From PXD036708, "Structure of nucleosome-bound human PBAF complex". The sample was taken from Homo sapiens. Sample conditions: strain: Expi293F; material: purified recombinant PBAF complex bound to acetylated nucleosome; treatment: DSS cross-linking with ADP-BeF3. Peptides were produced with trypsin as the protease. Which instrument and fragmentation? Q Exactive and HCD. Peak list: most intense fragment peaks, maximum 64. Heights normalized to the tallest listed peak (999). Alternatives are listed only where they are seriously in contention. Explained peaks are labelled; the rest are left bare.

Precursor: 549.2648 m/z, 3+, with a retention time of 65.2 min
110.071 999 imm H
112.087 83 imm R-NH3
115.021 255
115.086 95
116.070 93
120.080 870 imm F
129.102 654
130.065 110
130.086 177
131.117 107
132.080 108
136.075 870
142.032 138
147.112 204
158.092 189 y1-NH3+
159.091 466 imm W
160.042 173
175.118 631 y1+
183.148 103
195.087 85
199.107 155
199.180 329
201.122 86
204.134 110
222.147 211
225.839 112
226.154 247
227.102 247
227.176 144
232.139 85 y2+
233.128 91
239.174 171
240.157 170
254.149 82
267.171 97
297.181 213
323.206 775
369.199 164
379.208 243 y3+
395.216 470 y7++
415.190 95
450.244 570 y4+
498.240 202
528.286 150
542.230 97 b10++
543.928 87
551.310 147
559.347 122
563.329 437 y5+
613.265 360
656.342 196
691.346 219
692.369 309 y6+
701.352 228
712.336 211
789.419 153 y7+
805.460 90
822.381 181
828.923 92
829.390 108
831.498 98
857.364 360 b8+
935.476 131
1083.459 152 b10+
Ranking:
1. GNWAHSGFPEIAFGR (99%)
Explained intensity: 40%; Backbone bonds with an ion: 7 of 14; Protein: DNA mismatch repair protein Msh6 (MSH6, P52701); Residues: 454-468; Neutral mass: 1644.773 Da